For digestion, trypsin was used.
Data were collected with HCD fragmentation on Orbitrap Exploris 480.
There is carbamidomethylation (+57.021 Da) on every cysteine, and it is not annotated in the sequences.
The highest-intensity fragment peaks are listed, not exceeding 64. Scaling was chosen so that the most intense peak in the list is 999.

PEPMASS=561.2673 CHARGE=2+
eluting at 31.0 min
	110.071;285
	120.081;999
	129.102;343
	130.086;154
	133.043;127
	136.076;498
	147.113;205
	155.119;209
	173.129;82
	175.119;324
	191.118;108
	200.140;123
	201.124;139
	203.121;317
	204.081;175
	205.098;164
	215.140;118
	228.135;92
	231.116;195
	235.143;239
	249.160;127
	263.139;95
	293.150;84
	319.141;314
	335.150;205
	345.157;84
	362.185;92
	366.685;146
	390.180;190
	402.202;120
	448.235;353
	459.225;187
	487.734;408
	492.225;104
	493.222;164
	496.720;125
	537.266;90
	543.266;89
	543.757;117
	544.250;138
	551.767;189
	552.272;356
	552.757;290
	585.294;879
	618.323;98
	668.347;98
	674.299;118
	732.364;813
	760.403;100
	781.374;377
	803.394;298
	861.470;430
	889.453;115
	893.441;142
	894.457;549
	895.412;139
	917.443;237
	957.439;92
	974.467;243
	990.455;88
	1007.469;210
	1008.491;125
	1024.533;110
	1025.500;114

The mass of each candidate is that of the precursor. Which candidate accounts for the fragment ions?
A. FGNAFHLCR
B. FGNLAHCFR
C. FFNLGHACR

Best fit: A
The counts of b and y ions that match are 17 for A, 9 for B and 4 for C.

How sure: 90%
Fragment annotation: 175.119 -> y1, 335.150 -> y2, 448.235 -> y3, 585.294 -> y4, 293.150 -> y4^2, 732.364 -> y5, 366.685 -> y5^2, 803.394 -> y6, 402.202 -> y6^2, 917.443 -> y7, 459.225 -> y7^2, 974.467 -> y8, 487.734 -> y8^2, 205.098 -> b2, 319.141 -> b3, 390.180 -> b4, 674.299 -> b6, 957.439 -> y8-17, 362.185 -> a4, 552.272 -> precursor-18^2, 552.757 -> precursor-17^2, 110.071 -> H immonium, 120.081 -> F immonium, 133.043 -> C(cam) immonium